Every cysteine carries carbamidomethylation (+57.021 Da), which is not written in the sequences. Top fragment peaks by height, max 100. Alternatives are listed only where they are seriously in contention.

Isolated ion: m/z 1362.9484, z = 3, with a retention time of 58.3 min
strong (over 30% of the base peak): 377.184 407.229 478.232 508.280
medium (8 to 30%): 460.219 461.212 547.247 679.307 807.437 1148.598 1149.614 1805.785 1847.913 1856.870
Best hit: YNVTSNSSFYSVDSEEGAWNTGREEEGGNLGNKTPYK - low, 60% or other - low, 40%
Measured neutral mass: 4085.823 Da
Explained peaks:
377.18,b3
407.23,y3
460.22,b4-18
461.21,b4-17
478.23,b4
508.28,y4
547.25,b5-18
679.31,b6
807.44,y7
1148.60,y11

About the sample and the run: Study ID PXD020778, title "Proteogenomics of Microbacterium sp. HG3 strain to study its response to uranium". The sample comes from Microbacterium sp. Cleaved with trypsin. What were the spectra measured on? Q Exactive HF.